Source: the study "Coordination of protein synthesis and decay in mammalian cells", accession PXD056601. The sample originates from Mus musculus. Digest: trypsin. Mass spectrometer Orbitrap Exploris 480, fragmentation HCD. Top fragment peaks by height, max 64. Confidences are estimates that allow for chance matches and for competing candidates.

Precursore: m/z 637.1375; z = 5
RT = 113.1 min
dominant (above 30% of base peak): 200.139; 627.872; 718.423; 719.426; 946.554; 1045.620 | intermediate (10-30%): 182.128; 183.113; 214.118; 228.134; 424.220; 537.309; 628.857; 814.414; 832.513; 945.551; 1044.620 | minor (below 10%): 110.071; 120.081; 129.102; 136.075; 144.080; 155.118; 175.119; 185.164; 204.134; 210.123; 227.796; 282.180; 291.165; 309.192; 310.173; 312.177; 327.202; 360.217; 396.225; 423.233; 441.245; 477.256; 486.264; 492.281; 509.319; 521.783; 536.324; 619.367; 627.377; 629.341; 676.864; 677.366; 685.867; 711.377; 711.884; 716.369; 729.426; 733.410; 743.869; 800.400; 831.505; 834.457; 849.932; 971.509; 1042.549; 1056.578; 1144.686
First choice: VLGLLHEELHGPGSMGALNTLAHTEVTLSGK (very likely)
PTMs: none
Formula: C139H229N39O44S
From protein: Elongator complex protein 5 (Elp5, Q99L85)
Position in protein: 147-177
Species: Mus musculus
Precursor neutral mass: 3180.651 Da
Peak assignments: imm. H = 110.071, y1-H2O = 129.102, a2 = 185.164, y2 = 204.134, y3 = 291.165, y9-H2O²⁺ = 477.256, y9²⁺ = 486.264, y10²⁺ = 521.783, y12²⁺ = 628.857, b13²⁺ = 676.864, y13-NH3²⁺ = 677.366, y13²⁺ = 685.867, b14-H2O²⁺ = 711.377, b14-H2O²⁺ isotope = 711.884, y7-NH3 = 716.369, y7 = 733.410, b16²⁺ = 814.414, y8 = 834.457, b17²⁺ = 849.932, y9 = 971.509, y10 = 1042.549
Likely interfering peptide: QVVNIPSFIVR/2 at m/z 636.38, with y1 = 175.119, b2 = 228.134, b3 = 327.202, b4 = 441.245, y6 = 718.423, y7 = 831.505, y8 = 945.551, y9 = 1044.620